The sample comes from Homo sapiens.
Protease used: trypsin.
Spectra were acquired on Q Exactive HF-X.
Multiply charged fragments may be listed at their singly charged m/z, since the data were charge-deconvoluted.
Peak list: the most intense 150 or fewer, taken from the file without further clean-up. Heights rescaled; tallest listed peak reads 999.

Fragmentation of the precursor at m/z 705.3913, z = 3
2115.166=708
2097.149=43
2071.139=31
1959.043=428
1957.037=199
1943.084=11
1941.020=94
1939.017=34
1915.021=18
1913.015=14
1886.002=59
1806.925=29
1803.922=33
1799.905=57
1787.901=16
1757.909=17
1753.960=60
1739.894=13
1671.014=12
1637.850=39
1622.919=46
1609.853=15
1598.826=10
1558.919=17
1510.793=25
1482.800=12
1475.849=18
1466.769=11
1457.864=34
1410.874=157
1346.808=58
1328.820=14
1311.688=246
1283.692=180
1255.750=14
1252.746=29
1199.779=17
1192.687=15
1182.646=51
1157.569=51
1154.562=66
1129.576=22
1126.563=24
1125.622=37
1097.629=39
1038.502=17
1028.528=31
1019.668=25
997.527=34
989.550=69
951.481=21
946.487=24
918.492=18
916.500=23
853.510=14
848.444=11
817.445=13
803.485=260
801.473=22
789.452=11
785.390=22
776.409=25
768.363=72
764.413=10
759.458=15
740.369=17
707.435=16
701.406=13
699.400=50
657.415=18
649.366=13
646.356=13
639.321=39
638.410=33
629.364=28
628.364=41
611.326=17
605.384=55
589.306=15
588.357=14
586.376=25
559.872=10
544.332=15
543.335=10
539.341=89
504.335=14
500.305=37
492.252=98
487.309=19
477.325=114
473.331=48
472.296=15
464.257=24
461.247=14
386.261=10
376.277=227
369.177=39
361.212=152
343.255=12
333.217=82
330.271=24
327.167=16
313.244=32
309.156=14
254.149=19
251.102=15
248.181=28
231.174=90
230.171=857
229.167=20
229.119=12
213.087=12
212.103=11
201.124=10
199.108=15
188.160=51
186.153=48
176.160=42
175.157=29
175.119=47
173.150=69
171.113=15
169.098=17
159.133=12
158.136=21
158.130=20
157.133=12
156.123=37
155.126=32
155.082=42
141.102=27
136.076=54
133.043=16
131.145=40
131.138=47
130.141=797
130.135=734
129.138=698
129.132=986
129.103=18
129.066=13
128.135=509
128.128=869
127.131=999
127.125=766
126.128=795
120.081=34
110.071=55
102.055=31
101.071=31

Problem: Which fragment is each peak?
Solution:
y1 376.277
y2 477.325
y3 605.384
y5 803.485
y7 989.550
y8 1346.808
y9 1475.849
y10 1622.919
y11 1753.960
b1 361.212
b2 492.252
b3 639.321
b4 768.363
b5 1125.622
b6 1182.646
b7 1311.688
b10 1637.850
y3-NH3 588.357
a1 333.217
a2 464.257
a3 611.326
a4 740.369
a5 1097.629
a7 1283.692
a10 1609.853
internal PTQ-H2O 309.156
internal PTQ 327.167
internal EK(tmt)G 544.332
immonium Q 101.071
immonium E 102.055
immonium F 120.081
intact tag 230.171
reporter ion 126.128
reporter ion 127.125
reporter ion 127.131
reporter ion 128.128
reporter ion 128.135
reporter ion 129.132
reporter ion 129.138
reporter ion 130.135
reporter ion 130.141
reporter ion 131.138
reporter ion 131.145
intact tag+i 231.174

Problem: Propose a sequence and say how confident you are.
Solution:
1. (tmt)-MMFEK(tmt)GEPTQTK(tmt) - 99%